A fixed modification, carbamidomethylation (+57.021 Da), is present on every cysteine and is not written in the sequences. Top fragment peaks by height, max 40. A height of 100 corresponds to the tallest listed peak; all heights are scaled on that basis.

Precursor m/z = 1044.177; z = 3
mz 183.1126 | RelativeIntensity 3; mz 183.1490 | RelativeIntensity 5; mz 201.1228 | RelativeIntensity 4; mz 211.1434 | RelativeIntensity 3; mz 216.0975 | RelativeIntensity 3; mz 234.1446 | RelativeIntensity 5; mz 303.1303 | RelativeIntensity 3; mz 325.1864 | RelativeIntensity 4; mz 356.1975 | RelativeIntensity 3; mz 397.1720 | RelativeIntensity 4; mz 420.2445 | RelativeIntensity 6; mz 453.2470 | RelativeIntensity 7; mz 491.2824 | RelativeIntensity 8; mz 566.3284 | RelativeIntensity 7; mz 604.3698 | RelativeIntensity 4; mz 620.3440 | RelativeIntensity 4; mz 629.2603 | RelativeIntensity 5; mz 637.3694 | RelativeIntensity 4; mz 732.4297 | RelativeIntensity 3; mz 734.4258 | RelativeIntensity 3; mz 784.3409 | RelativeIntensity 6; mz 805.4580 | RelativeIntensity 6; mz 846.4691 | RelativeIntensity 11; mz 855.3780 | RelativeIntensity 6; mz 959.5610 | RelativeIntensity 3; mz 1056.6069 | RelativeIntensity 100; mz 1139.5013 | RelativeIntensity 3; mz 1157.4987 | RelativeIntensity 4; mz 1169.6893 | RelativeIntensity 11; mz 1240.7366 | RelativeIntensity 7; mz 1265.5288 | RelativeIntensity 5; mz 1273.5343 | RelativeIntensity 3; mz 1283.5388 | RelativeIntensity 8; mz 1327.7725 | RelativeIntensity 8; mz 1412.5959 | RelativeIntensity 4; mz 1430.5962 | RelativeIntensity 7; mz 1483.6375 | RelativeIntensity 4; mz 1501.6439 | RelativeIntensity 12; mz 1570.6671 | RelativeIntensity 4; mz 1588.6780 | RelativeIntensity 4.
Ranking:
* EVEGMTPEHCIFASNTSALPINQIASVSK	0.99
Modified residues: only the fixed ones
Calculated mass: 3129.5111 Da
Share of listed intensity explained: 89%
Cleavages seen: 15 of 28
Protein: Trifunctional enzyme subunit alpha, mitochondrial (Hadha, G3GXQ3)
Protein's organism: Cricetulus griseus
Order not fixed by the main ion series: E1-I11, N15-T16, S26-V27, S28-K29
Ions assigned: int LP-CO (183.1490) | a2 (201.1228) | int LP (211.1434) | int NT (216.0975) | y2 (234.1446) | int SNT (303.1303) | int PIN (325.1864) | b4-H2O (397.1720) | y4 (420.2445) | int PINQ (453.2470) | y5 (491.2824) | int PINQI (566.3284) | y6 (604.3698) | b6-H2O (629.2603) | int PINQIA (637.3694) | y7 (732.4297) | int PEHCIF (784.3409) | y8 (846.4691) | y9 (959.5610) | y10 (1056.6069) | y11 (1169.6893) | y12 (1240.7366) | b11-H2O (1265.5288) | b11 (1283.5388) | y13 (1327.7725) | b12-H2O (1412.5959) | b12 (1430.5962) | b13-H2O (1483.6375) | b13 (1501.6439) | b14-H2O (1570.6671) | b14 (1588.6780)

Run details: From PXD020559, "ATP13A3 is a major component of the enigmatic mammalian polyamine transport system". Sample from Cricetulus griseus. Sample conditions: strain: CHO cells; material: cells; extract: membrane fraction. Proteolysis: trypsin. Instrument for these spectra: Q Exactive HF. Fragments with a clear isotope pattern were recalculated as singly charged ions.